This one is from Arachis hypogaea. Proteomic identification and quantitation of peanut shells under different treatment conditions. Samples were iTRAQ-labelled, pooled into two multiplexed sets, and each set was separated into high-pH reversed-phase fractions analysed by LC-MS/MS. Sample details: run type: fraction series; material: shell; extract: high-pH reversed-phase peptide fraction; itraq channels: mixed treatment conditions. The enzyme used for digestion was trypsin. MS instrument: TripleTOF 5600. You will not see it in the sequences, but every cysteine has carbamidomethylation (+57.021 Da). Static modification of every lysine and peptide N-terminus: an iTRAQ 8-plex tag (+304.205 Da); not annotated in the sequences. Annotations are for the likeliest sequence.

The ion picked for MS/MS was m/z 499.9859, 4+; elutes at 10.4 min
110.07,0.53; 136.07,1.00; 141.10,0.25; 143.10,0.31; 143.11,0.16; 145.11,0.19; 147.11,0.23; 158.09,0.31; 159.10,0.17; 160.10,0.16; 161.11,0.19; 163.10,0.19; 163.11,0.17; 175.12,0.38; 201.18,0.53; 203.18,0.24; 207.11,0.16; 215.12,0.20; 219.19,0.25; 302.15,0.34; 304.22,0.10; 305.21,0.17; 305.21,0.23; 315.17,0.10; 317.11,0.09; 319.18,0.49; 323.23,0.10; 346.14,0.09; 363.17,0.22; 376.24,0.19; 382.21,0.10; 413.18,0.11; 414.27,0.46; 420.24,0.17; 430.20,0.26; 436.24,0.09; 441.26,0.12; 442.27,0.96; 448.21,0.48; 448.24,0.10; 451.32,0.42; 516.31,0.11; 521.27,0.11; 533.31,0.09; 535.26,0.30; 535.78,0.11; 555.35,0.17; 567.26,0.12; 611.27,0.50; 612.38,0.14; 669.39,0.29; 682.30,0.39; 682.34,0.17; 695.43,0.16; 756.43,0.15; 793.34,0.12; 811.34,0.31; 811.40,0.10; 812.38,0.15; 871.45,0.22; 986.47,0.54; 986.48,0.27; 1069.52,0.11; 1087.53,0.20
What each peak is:
319.18  y(3)
448.21  y(4)
611.27  y(5)
682.30  y(6)
811.34  y(7)
442.27  b(1)
555.35  b(2)
612.38  b(3)
669.39  b(4)
756.43  b(5)
871.45  b(6)
986.48  b(7)
1087.53  b(8)
158.09  y(1)-NH3
302.15  y(3)-NH3
430.20  y(4)-H2O
793.34  y(7)-H2O
1069.52  b(8)-H2O
535.26  b(8)-H2O²⁺
414.27  a(1)
317.11  int GGSD
110.07  Imm-H
136.07  Imm-Y
305.21  whole tag
ID: HLGGSDDTVEAYESGR, probability 99%
Modified residues: only the fixed ones
Elemental formula: C76[13C]7H129N24[15N]O32
Backbone bonds with an ion: 13 of 15
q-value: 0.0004
Precursor neutral mass: 1995.914 Da